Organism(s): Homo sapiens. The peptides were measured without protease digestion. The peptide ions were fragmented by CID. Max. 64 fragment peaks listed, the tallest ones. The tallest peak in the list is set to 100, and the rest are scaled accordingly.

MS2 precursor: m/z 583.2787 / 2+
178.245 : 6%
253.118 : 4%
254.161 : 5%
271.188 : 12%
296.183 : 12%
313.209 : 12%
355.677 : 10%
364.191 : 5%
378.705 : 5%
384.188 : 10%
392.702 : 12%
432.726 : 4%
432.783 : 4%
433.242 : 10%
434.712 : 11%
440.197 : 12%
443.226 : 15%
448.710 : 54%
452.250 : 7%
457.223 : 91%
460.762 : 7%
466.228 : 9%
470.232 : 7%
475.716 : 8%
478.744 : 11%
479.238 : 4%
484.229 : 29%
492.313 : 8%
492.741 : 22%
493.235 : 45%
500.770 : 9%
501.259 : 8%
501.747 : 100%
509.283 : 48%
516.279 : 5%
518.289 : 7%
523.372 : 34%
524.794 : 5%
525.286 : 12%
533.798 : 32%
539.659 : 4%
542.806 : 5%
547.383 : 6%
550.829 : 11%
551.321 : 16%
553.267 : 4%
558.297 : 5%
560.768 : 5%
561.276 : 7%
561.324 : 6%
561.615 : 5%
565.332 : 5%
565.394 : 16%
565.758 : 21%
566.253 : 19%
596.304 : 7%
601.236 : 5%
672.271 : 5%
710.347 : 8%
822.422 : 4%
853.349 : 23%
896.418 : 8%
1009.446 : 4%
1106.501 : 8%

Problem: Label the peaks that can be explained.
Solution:
mz,ion
253.118,y2 +AY
853.349,y7
1009.446,y8 +R
313.209,b2 +RR
364.191,b5²⁺ +HYN
392.702,b6²⁺ +G
457.223,b7²⁺ +E
492.741,b8²⁺ +A
296.183,b2-NH3
433.242,b3-NH3
596.304,b4-NH3
710.347,b5-NH3
355.677,b5-NH3²⁺
384.188,b6-NH3²⁺
896.418,b7-NH3
448.710,b7-NH3²⁺
484.229,b8-NH3²⁺

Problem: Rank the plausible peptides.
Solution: RRHYNGEAY
Posterior probability: 99%
Alternative assignments: none close

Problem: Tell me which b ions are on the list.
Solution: b2, b5, b6, b7 and b8.